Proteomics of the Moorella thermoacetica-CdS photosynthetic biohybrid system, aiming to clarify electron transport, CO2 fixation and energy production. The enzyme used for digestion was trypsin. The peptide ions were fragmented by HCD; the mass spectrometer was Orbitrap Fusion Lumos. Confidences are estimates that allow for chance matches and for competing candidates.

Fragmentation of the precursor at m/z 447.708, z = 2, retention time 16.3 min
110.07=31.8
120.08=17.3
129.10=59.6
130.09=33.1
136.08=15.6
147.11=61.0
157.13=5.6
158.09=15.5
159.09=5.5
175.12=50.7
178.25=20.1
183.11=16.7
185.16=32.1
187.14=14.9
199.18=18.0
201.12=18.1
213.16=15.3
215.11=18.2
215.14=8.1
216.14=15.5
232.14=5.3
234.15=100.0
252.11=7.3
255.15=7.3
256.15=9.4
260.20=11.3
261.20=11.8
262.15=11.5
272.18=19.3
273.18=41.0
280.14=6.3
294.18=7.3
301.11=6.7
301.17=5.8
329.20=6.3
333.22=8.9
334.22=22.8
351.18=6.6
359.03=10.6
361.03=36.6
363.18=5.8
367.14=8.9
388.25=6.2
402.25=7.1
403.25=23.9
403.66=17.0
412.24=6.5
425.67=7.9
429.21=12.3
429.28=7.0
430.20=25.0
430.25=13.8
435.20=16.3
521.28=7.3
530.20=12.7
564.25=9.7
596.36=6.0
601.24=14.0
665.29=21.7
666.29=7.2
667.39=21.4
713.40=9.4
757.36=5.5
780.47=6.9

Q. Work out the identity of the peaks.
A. 110.07 -> imm. H; 120.08 -> imm. F; 129.10 -> y1-H2O; 130.09 -> y1-NH3; 136.08 -> imm. Y; 147.11 -> y1; 252.11 -> b2; 294.18 -> y2; 367.14 -> b3; 530.20 -> b4; 601.24 -> b5; 757.36 -> y6

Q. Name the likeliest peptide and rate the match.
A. HNDYAFK
Match probability: 0.99
Other contenders: nothing close

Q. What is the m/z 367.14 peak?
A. Ion: b3. m/z: 367.14. Corresponds to the first 3 residues (HND), charge 1+.

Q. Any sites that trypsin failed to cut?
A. Count: 0.

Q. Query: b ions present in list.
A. b2, b3, b4 and b5.